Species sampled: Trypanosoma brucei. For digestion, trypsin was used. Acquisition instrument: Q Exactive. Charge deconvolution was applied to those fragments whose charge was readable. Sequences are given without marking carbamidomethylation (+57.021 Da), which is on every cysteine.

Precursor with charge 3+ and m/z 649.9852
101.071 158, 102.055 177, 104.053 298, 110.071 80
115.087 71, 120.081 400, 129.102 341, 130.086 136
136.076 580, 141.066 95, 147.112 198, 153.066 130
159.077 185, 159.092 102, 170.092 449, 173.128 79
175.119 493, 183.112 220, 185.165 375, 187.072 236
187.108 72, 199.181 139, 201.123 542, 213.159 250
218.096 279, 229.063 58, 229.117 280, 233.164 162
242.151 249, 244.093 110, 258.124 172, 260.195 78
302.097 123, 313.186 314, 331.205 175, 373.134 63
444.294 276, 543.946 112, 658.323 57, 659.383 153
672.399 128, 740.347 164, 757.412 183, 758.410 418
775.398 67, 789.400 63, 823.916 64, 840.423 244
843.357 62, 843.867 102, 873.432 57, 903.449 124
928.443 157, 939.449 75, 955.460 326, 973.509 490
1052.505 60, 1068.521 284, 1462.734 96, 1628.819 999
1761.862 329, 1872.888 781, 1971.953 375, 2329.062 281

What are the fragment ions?
175.119,y1
331.205,y3
444.294,y4
672.399,y6
973.509,y9
1462.734,y13
823.916,y15^2+
1761.862,y16
187.072,b2
302.097,b3
373.134,b4
789.400,b7
1628.819,y15-18
159.077,a2
244.093,internal-GEG
102.055,immonium E
120.081,immonium F

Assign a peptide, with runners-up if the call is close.
ADDAIRFEGEGDEVLGVR
Chance of being right: 0.99
Competing matches: none close

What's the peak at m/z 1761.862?
Ion: y16. m/z: 1761.862. Corresponds to the last 16 residues (DAIRFEGEGDEVLGVR), charge 1+.

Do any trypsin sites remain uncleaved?
1, namely after R6.

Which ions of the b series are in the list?
b2, b3, b4 and b7.

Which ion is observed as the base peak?
Ion y15-18 is the peak at m/z 1628.819: the last 15 residues (AIRFEGEGDEVLGVR), charge 1+ after loss of water.